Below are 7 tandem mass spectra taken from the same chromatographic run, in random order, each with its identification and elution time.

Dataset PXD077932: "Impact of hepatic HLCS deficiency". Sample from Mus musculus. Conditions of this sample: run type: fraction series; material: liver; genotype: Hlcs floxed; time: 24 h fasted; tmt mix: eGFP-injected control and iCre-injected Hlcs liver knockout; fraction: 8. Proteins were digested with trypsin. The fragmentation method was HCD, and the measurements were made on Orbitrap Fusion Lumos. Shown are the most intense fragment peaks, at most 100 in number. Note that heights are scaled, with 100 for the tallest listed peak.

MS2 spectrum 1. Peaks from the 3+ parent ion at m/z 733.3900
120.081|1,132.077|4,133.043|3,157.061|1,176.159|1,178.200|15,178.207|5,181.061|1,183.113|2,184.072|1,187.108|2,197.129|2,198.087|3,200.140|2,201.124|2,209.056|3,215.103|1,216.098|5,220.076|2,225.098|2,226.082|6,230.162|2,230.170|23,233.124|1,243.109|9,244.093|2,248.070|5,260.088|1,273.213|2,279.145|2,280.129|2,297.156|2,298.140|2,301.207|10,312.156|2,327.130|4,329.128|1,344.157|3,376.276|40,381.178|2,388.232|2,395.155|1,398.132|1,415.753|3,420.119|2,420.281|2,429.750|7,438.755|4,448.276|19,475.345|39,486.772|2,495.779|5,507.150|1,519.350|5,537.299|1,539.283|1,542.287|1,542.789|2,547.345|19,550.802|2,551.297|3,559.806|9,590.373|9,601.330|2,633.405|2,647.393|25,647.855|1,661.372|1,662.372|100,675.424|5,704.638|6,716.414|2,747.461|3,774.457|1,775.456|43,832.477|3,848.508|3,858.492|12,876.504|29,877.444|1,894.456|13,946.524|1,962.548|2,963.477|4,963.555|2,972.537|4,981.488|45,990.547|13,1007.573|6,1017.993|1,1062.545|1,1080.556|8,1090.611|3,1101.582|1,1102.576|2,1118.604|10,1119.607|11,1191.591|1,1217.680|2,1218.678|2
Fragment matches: 120.081 = imm. F, 133.043 = imm. C(cam), 187.108 = int VS, 198.087 = int TN-H2O, 215.103 = int VD, 216.098 = int TN, 220.076 = int SC[+57.0215]-CO, 230.170 = cleaved tag, 243.109 = int NQ, 248.070 = int SC[+57.0215], 260.088 = int SGD, 273.213 = a(1), 301.207 = b(1), 344.157 = int TNQ, 376.276 = y(1), 420.119 = int C[+57.0215]SGD, 420.281 = a(2), 448.276 = b(2), 475.345 = y(2), 519.350 = a(3), 547.345 = b(3), 590.373 = y(3), 647.393 = y(4), 662.372 = b(4), 716.414 = y(5)-H2O, 747.461 = a(5), 775.456 = b(5), 848.508 = a(6), 858.492 = b(6)-H2O, 876.504 = b(6), 894.456 = y(6), 962.548 = a(7), 963.477 = y(7)-H2O, 972.537 = b(7)-H2O, 981.488 = y(7), 990.547 = b(7), 1062.545 = y(8)-H2O, 1080.556 = y(8), 1090.611 = a(8), 1101.582 = b(8)-NH3, 1118.604 = b(8), 1119.607 = b(8) isotope, 1191.591 = y(9)-NH3, 1217.680 = b(9), 1218.678 = b(9) isotope
Ranked matches:
1) [+229.1629]-AFVDLTNQVSC[+57.0215]SGDVK[+229.1629] (0.99)
RT (min): 61.7

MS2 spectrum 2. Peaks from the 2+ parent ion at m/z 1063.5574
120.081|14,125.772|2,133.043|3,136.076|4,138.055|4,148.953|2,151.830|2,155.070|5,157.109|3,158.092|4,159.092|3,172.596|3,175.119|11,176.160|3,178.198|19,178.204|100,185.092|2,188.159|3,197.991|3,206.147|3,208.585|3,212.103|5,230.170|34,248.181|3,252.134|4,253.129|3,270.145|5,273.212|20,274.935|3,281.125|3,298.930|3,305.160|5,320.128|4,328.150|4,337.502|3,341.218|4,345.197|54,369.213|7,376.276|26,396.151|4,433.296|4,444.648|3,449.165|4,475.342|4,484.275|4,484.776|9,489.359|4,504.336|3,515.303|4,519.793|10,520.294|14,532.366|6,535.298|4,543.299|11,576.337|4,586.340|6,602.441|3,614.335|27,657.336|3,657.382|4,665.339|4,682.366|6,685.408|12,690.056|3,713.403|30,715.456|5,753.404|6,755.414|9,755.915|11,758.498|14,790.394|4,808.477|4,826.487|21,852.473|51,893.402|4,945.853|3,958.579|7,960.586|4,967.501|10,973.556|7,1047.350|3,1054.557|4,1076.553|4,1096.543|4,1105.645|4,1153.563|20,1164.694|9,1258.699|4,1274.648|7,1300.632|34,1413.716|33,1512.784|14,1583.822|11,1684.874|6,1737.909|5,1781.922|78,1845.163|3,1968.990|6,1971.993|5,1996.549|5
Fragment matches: 120.081 = imm. F, 157.109 = y(1)-H2O, 158.092 = y(1)-NH3, 175.119 = y(1), 230.170 = cleaved tag, 252.134 = int PTA-H2O, 270.145 = int PTA, 305.160 = y(2)-NH3, 345.197 = b(1), 369.213 = int PTAV, 449.165 = int FGED, 515.303 = a(3), 535.298 = y(5), 543.299 = b(3), 586.340 = a(4), 614.335 = b(4), 665.339 = y(6)-NH3, 682.366 = y(6), 685.408 = a(5), 713.403 = b(5), 753.404 = y(7), 808.477 = b(6)-H2O, 826.487 = b(6), 852.473 = y(8), 967.501 = y(9), 973.556 = b(7), 1054.557 = parent-H2O(2+), 1096.543 = y(10), 1153.563 = y(11), 1274.648 = b(10), 1300.632 = y(12), 1413.716 = y(13), 1512.784 = y(14), 1583.822 = y(15), 1684.874 = y(16), 1781.922 = y(17)
Ranked matches:
1) [+229.1629]-DPTAVIFGEDVAFGGVFR (0.99)
RT (min): 78.6

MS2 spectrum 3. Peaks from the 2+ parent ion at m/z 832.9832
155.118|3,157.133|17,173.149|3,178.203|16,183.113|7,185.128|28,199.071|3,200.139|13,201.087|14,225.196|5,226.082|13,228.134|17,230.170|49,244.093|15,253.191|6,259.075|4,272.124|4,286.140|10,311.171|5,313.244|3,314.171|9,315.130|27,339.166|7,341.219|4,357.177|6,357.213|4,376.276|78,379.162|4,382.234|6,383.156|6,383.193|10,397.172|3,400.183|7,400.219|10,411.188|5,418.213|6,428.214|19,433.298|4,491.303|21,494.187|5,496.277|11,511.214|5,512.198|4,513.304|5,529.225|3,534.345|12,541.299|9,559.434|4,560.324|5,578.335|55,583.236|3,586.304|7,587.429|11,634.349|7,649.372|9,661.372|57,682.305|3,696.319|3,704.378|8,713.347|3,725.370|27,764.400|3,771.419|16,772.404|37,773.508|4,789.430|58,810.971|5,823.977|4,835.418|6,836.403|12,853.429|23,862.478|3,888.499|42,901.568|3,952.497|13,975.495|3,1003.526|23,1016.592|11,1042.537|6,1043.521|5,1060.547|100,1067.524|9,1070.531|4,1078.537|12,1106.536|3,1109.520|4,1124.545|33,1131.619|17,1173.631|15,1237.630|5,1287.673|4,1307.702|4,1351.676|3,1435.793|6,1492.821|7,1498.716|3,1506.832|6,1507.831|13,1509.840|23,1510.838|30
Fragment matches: 230.170 = cleaved tag, 376.276 = y(1), 433.298 = y(2), 534.345 = y(3), 559.434 = a(1), 587.429 = b(1), 649.372 = y(4), 764.400 = y(5), 773.508 = b(2), 823.977 = parent-H2O(2+), 901.568 = b(3), 1016.592 = b(4), 1078.537 = y(7), 1131.619 = b(5)
Ranked matches:
1) [+229.1629]-K[+229.1629]WQDDTGK[+229.1629] (0.99)
RT (min): 38.5

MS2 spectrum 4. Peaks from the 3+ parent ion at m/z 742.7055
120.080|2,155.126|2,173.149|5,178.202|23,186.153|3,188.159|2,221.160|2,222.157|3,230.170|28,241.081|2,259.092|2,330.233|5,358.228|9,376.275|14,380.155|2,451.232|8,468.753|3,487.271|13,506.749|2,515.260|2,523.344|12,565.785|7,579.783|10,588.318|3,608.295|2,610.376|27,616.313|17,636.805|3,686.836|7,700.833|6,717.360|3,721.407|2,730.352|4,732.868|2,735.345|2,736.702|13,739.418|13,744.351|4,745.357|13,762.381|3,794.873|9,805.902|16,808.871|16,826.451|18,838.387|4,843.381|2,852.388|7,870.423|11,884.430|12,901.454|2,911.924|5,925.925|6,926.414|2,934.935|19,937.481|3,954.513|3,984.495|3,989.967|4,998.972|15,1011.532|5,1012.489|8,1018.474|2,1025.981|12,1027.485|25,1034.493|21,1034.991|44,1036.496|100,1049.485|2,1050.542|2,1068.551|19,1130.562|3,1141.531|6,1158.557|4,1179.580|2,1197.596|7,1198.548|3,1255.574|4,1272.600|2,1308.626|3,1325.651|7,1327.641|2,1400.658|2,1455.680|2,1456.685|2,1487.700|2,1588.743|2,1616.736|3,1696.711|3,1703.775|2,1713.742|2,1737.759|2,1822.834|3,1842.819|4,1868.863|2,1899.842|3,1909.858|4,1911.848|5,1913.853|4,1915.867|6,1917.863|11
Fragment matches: 120.080 = imm. F, 230.170 = cleaved tag, 241.081 = int EE-H2O, 259.092 = int EE, 330.233 = a(1), 358.228 = b(1), 376.275 = y(1), 451.232 = b(5)(2+), 468.753 = y(6)-H2O(2+), 487.271 = b(2), 506.749 = b(6)-NH3(2+), 515.260 = b(6)(2+), 523.344 = y(2), 579.783 = b(7)(2+), 588.318 = a(3), 608.295 = b(8)(2+), 610.376 = y(3), 616.313 = b(3), 636.805 = b(9)(2+), 700.833 = b(10)(2+), 717.360 = a(4), 721.407 = y(4)-H2O, 732.868 = y(11)-NH3(2+), 735.345 = b(11)-H2O(2+), 736.702 = parent-H2O(3+), 739.418 = y(4), 744.351 = b(11)(2+), 745.357 = b(4), 805.902 = y(12)(2+), 808.871 = b(12)(2+), 826.451 = y(5), 843.381 = b(13)-H2O(2+), 852.388 = b(13)(2+), 870.423 = y(13)(2+), 884.430 = b(5)-NH3, 901.454 = b(5), 925.925 = b(14)(2+), 934.935 = y(14)(2+), 937.481 = y(6)-NH3, 954.513 = y(6), 1011.532 = y(7), 1012.489 = b(6)-NH3, 1050.542 = y(8)-H2O, 1068.551 = y(8), 1130.562 = a(7), 1141.531 = b(7)-NH3, 1158.557 = b(7), 1179.580 = y(9)-H2O, 1197.596 = y(9), 1198.548 = b(8)-NH3, 1255.574 = b(9)-NH3, 1272.600 = b(9), 1308.626 = y(10)-NH3, 1325.651 = y(10), 1400.658 = b(10), 1487.700 = b(11), 1588.743 = a(12), 1616.736 = b(12), 1703.775 = b(13)
Ranked matches:
1) [+229.1629]-QEEERQEGGQSESFK[+229.1629] (0.99)
RT (min): 29.5

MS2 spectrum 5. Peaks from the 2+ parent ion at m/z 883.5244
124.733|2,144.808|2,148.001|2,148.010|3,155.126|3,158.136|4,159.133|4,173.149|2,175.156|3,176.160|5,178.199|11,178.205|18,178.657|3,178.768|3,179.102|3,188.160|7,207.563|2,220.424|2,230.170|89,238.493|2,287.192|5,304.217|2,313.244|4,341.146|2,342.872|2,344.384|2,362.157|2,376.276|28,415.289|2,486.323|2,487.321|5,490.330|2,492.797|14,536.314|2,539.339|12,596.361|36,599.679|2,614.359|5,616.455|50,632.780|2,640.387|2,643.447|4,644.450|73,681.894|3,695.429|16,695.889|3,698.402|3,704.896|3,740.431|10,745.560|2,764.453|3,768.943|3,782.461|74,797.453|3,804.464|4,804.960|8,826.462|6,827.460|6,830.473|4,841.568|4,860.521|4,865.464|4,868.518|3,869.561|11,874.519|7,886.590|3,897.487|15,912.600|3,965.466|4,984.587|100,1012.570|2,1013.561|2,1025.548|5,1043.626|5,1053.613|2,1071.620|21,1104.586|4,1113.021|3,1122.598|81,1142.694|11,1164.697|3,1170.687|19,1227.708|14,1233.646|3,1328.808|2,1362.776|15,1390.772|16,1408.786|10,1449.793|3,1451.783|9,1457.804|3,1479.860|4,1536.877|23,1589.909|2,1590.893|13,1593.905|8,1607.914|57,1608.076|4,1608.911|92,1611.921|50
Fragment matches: 230.170 = cleaved tag, 287.192 = b(1), 341.146 = int PQD, 376.276 = y(1), 492.797 = b(5)(2+), 536.314 = b(6)(2+), 539.339 = y(2), 596.361 = y(3), 614.359 = b(8)(2+), 616.455 = a(2), 644.450 = b(2), 695.429 = y(4), 695.889 = b(9)(2+), 698.402 = int K[+229.1629]PQD, 740.431 = y(9)(2+), 764.453 = y(5)-H2O, 782.461 = y(5), 841.568 = a(4), 869.561 = b(4), 874.519 = parent-H2O(2+), 897.487 = y(6), 984.587 = b(5), 1025.548 = y(7), 1043.626 = a(6), 1053.613 = b(6)-H2O, 1071.620 = b(6), 1104.586 = y(8)-H2O, 1122.598 = y(8), 1142.694 = a(7), 1170.687 = b(7), 1227.708 = b(8), 1362.776 = a(9), 1390.772 = b(9), 1479.860 = y(9)
Ranked matches:
1) [+229.1629]-GK[+229.1629]PQDSVGYK[+229.1629] (0.99)
RT (min): 34.6

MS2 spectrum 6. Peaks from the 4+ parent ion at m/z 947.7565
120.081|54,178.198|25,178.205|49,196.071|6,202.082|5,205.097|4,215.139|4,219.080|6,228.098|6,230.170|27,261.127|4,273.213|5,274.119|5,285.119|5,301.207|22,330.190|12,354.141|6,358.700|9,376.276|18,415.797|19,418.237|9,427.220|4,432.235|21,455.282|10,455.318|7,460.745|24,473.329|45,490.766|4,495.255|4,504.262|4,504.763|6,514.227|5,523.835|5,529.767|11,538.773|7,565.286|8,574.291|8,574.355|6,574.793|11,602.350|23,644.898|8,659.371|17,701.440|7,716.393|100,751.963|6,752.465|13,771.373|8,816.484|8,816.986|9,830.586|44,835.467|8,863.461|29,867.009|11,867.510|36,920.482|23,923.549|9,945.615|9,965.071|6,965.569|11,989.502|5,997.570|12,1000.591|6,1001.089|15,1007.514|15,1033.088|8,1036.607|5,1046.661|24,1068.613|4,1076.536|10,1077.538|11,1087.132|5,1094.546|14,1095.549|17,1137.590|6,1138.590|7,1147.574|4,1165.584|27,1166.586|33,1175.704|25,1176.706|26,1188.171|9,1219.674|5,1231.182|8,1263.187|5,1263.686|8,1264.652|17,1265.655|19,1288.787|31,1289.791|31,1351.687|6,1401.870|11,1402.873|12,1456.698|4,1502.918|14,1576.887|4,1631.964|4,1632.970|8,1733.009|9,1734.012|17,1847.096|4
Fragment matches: 120.081 = imm. F, 202.082 = int SGG, 205.097 = int GF, 215.139 = int IT, 219.080 = int AM[+15.9949], 230.170 = cleaved tag, 261.127 = int M[+15.9949]I, 273.213 = a(1), 301.207 = b(1), 376.276 = y(1), 415.797 = y(3)(2+), 455.282 = b(3), 455.318 = y(2)-H2O, 473.329 = y(2), 523.835 = y(5)(2+), 574.355 = a(4), 602.350 = b(4), 644.898 = y(7)(2+), 659.371 = b(5), 701.440 = y(8)(2+), 716.393 = b(6), 751.963 = y(9)(2+), 816.484 = y(10)(2+), 816.986 = y(10)(2+) isotope, 830.586 = y(3), 835.467 = a(7), 863.461 = b(7), 867.009 = y(11)(2+), 920.482 = b(8), 923.549 = y(12)(2+), 945.615 = y(4), 989.502 = b(9)-H2O, 1007.514 = b(9), 1046.661 = y(5), 1076.536 = b(10)-H2O, 1077.538 = b(10)-H2O isotope, 1094.546 = b(10), 1095.549 = b(10) isotope, 1137.590 = a(11), 1138.590 = a(11) isotope, 1147.574 = b(11)-H2O, 1165.584 = b(11), 1166.586 = b(11) isotope, 1175.704 = y(6), 1176.706 = y(6) isotope, 1264.652 = b(12), 1265.655 = b(12) isotope, 1288.787 = y(7), 1289.791 = y(7) isotope, 1351.687 = b(13), 1401.870 = y(8), 1402.873 = y(8) isotope, 1502.918 = y(9), 1631.964 = y(10), 1632.970 = y(10) isotope, 1733.009 = y(11), 1734.012 = y(11) isotope
Ranked matches:
1) [+229.1629]-APGFGGFGSSAVSGGSTAAM[+15.9949]ITETIIETDK[+229.1629]PK[+229.1629] (0.99)
RT (min): 71.5

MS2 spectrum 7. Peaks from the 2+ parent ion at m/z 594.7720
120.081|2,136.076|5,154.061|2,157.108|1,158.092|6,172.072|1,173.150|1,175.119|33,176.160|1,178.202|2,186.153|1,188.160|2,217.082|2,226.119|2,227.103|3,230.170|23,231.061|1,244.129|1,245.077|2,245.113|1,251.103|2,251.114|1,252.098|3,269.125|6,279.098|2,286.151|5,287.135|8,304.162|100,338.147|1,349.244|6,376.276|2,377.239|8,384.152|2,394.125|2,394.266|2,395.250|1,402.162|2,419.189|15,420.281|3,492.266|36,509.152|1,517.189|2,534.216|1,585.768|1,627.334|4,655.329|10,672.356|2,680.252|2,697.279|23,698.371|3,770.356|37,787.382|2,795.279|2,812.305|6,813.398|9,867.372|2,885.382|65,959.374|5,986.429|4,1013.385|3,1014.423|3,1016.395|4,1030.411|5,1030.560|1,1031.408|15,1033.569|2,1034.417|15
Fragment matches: 120.081 = imm. F, 136.076 = imm. Y, 157.108 = y(1)-H2O, 158.092 = y(1)-NH3, 175.119 = y(1), 217.082 = int DE-CO, 230.170 = cleaved tag, 231.061 = int DD, 245.077 = int DE, 251.103 = int DY-CO, 279.098 = int DY, 286.151 = y(2)-H2O, 287.135 = y(2)-NH3, 304.162 = y(2), 349.244 = a(1), 377.239 = b(1), 394.125 = int DYD, 402.162 = y(3)-NH3, 419.189 = y(3), 492.266 = b(2), 509.152 = int DYDD, 517.189 = y(4)-NH3, 534.216 = y(4), 585.768 = parent-H2O(2+), 627.334 = a(3), 655.329 = b(3), 680.252 = y(5)-NH3, 697.279 = y(5), 770.356 = b(4), 795.279 = y(6)-NH3, 812.305 = y(6), 867.372 = b(5)-H2O, 885.382 = b(5), 986.429 = a(6), 1014.423 = b(6)
Ranked matches:
1) [+229.1629]-FDYDDER (0.99)
RT (min): 42.2